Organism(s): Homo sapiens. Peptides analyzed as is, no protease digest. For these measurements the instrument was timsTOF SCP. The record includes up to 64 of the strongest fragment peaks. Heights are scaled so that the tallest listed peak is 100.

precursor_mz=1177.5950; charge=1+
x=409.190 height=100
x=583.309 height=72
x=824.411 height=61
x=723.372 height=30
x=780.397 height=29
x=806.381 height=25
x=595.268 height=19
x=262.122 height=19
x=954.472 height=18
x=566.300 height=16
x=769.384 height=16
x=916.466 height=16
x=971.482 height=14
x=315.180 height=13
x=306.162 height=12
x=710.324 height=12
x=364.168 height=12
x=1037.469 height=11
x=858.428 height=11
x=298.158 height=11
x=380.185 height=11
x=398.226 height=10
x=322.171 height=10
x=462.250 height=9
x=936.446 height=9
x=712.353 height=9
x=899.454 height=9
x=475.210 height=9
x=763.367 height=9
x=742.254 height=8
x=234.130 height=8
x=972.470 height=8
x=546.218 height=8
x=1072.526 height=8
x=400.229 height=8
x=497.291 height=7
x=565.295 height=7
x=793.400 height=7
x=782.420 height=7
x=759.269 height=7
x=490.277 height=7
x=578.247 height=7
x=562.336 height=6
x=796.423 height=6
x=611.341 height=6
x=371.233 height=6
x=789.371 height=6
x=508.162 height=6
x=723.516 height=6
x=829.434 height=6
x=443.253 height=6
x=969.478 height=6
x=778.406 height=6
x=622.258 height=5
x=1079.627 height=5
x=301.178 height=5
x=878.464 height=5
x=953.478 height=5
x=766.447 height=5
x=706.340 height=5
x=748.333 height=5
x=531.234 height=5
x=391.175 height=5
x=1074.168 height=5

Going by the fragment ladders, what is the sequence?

A precursor at m/z 1177.5950 with charge 1+ means a neutral mass of 1176.588 Da.

Reading from the C-terminal end, the y series starts at water plus a proton (19.018):
y 583.309: +564.291 = a gap (residues unknown)
y 769.384: +186.075 = W
y 916.466: +147.082 = F
Intact peptide (MH+) less the final y ion: 261.13 = a gap (could be F + N, in either order)

We read the b series from the N-terminus, starting from a proton (1.007):
b2 262.122: +261.115 = a gap (could be F + N, in either order)
b3 409.190: +147.068 = F
b4 595.268: +186.078 = W
b5 723.372: +128.104 = K
b6 824.411: +101.039 = T
b7 971.482: +147.071 = F
b8 1072.526: +101.044 = T
Delta (MH+ - H2O - last b): 87.06 = S

What the steps support is <gap 261.115>FWKTFTS; they leave the rest open.

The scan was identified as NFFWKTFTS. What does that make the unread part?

NF accounts for the 261.115 gap (calc. 261.111).
Calculated mass 1176.560 Da; observed 1176.588 Da.

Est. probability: 0.90
Interpreted peaks: 234.130 (a2), 262.122 (b2), 315.180 (internal WK), 409.190 (b3), 462.250 (internal FWK), 565.295 (y5-H2O), 578.247 (b4-NH3), 583.309 (y5), 595.268 (b4), 706.340 (b5-NH3), 723.372 (b5), 769.384 (y6), 796.423 (a6), 824.411 (b6), 916.466 (y7), 953.478 (b7-H2O), 954.472 (b7-NH3), 971.482 (b7), 972.470 (b7 iso1), 1072.526 (b8)